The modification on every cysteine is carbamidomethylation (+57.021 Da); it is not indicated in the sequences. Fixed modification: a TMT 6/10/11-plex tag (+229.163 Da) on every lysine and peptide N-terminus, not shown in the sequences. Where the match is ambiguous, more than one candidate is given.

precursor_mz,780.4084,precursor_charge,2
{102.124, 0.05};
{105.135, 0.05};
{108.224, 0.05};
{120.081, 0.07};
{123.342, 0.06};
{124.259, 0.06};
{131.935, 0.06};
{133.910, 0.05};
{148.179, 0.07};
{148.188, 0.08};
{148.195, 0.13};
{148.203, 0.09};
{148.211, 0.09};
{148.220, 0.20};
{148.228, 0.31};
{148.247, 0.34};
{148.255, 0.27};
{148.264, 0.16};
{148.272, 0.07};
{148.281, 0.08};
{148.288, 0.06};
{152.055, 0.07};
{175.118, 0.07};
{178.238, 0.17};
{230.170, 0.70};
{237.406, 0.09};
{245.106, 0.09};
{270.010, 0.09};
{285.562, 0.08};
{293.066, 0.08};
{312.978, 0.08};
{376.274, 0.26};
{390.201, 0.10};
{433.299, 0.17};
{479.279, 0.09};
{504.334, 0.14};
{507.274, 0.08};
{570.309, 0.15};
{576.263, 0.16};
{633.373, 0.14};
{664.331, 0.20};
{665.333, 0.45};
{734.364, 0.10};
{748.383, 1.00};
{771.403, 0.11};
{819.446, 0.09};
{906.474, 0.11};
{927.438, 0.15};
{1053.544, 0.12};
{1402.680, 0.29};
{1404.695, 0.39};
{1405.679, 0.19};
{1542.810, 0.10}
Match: GGYFSGEQ(deam)AGK, 99%
Calculated mass: 1558.8033 Da; Precursor error: -0.7 ppm; Bonds covered: 7 of 10; From protein: Acyl-coenzyme A oxidase (ACOX3, A0ABI7Z2U2); Position in protein: 610-620; Precursor neutral mass: 1558.802 Da; Residues the ladder does not order: G1-Y3, G6-E7
Peak identities: 120.08 = imm F, 230.17 = intact tag, 376.27 = y1, 433.30 = y2, 479.28 = a3, 504.33 = y3, 507.27 = b3, 633.37 = y4, 771.40 = precursor-H2O 2+, 819.45 = y6, 906.47 = y7, 927.44 = b7, 1053.54 = y8

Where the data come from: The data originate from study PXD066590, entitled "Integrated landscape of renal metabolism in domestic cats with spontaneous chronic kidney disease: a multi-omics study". Taxon: Felis catus. Sample conditions: material: kidney cortex. The protein sample was treated with trypsin for digestion. The instrument in this experiment was Orbitrap Fusion Lumos.